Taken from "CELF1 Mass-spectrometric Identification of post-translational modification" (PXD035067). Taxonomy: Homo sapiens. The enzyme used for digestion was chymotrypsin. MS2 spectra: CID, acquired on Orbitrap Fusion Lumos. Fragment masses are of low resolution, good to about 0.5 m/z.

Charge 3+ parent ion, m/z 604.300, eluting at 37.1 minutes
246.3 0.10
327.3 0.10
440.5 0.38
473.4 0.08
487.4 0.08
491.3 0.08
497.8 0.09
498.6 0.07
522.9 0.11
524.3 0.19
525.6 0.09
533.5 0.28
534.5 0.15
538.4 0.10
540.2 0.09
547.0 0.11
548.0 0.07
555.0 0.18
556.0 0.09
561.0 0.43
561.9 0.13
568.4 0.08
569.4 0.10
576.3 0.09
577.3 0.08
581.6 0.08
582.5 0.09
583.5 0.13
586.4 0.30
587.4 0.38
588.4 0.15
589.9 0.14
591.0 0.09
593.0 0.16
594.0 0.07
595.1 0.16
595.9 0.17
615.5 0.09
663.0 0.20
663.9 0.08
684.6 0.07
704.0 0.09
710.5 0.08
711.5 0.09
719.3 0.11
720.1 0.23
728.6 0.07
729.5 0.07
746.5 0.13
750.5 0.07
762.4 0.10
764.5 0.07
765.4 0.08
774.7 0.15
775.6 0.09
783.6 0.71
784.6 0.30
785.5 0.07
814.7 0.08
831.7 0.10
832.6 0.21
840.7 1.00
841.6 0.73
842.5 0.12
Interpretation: SSLHPMGGLNAMQLQNL, confident
Explained intensity: 32%
From protein: CUGBP Elav-like family member 1 (CELF1, Q92879)
Precursor neutral mass: 1809.878 Da
Peak identities:
m/z 246.3: y2
m/z 487.4: y4
m/z 615.5: y5
m/z 746.5: y6
m/z 762.4: y14++
m/z 327.3: b6++
m/z 440.5: b9++
m/z 497.8: b10++
m/z 533.5: b11++
m/z 663.0: b13++
m/z 719.3: b14++
m/z 783.6: b15++
m/z 840.7: b16++